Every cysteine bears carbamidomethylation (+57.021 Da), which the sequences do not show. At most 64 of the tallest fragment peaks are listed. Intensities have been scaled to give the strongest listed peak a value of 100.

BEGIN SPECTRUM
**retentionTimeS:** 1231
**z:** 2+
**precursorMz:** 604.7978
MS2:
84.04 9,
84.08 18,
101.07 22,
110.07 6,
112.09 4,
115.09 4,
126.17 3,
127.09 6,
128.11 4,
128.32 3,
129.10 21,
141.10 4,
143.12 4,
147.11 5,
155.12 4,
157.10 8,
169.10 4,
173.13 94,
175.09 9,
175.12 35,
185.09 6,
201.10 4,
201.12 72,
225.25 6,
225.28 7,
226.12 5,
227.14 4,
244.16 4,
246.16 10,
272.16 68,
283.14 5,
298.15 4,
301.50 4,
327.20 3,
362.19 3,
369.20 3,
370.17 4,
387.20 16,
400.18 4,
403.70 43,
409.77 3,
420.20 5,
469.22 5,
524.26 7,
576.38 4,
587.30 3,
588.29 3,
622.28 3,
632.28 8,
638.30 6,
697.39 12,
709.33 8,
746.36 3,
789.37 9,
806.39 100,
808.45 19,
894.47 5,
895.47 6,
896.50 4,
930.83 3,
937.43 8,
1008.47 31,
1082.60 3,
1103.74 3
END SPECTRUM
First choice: TVAMPANHPDR, probability 99%
Modifications: none
Calculated monoisotopic mass: 1207.5768 Da
Share of listed intensity explained: 67%
Peak assignments: {"110.07": "immonium H", "112.09": "immonium R-NH3", "141.10": "int PA-CO", "169.10": "int PA", "173.13": "a2", "175.12": "y1", "201.12": "b2", "244.16": "a3", "272.16": "b3", "283.14": "int PAN", "370.17": "y3-NH3", "387.20": "y3", "403.70": "y7^2", "469.22": "y8^2", "524.26": "y4", "632.28": "int PANHPD", "638.30": "y5", "709.33": "y6", "789.37": "y7-NH3", "806.39": "y7", "937.43": "y8", "1008.47": "y9"}

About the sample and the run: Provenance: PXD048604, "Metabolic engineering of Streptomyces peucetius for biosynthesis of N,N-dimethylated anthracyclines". Source organism: Streptomyces peucetius subsp. caesius. The peptides result from digestion with trypsin. Acquired on Q Exactive HF with HCD.